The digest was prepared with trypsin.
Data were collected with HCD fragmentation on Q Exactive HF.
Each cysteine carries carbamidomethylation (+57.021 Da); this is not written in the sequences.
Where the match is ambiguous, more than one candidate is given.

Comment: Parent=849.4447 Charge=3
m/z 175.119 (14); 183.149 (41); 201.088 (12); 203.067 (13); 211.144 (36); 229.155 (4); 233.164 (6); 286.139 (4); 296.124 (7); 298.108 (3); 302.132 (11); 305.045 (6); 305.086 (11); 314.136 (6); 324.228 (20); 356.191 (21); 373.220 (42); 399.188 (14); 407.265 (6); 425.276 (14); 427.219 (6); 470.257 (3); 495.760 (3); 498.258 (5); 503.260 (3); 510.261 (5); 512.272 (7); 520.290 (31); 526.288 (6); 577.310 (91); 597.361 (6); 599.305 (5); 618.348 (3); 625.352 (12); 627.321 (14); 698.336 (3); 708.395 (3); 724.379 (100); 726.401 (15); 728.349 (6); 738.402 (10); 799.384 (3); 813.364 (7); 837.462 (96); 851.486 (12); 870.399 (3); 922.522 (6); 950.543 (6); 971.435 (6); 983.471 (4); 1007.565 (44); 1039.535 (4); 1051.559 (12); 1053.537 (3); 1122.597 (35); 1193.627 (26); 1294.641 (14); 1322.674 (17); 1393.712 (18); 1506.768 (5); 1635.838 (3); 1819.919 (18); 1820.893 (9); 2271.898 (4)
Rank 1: SDVAVITPQELAEADGIIFGFPTR, probability 0.99
Modifications: none | Chemical formula: C115H180N28O37 | Theoretical neutral mass: 2545.3064 Da | Precursor error: +2.3 ppm | Bonds covered: 15 of 23 | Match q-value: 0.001
Peak assignments:
175.119 y1 +R
373.220 y3 +PT
520.290 y4 +F
577.310 y5 +G
724.379 y6 +F
837.462 y7 +I
950.543 y8 +I
1007.565 y9 +G
1122.597 y10 +D
1193.627 y11 +A
1322.674 y12 +E
1393.712 y13 +A
1635.838 y15 +EL
203.067 b2 +SD
302.132 b3 +V
356.191 y3-17
503.260 y4-17
201.088 internal AE
286.139 internal DVA